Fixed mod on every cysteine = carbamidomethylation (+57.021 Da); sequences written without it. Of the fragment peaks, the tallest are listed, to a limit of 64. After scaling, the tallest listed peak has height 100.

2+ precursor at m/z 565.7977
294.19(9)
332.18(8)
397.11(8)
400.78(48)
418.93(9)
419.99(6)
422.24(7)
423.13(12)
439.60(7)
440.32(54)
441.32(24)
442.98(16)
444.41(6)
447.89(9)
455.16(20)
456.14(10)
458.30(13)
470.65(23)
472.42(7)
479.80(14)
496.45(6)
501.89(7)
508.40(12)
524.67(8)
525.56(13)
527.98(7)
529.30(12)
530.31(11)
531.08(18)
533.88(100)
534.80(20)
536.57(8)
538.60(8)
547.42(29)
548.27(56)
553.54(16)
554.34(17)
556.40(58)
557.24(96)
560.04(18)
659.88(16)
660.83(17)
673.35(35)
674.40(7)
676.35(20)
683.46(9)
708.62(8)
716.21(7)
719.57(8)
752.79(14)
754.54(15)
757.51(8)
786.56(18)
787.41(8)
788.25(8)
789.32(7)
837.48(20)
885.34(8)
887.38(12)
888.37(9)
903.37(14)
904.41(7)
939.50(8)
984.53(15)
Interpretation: ATATLLHEM(ox)K
Match probability: 0.99
Elemental formula: C48H83N13O16S | Calculated mass: 1129.5801 Da | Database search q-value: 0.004 | Order not fixed by the main ion series: A1-T2, L6-H7
Ion assignments:
ion	m/z
y2	294.19
y3	423.13
y5	673.35
y6	786.56
y7	887.38
y7(2+)	444.41
y8(2+)	479.80
b5	458.30
b8	837.48
b9	984.53
b5-H2O	440.32
parent-H2O(2+)	557.24
y5 13C	674.40
y6 13C	787.41
y7 13C	888.37

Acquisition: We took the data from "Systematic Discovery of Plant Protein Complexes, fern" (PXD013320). Species sampled: Ceratopteris richardii. Experimental condition: run type: fraction series; material: frond extract; extract: native extract, size exclusion chromatography. The protease here was trypsin. The instrument was Orbitrap Fusion. Fragment tolerance: 0.5 m/z.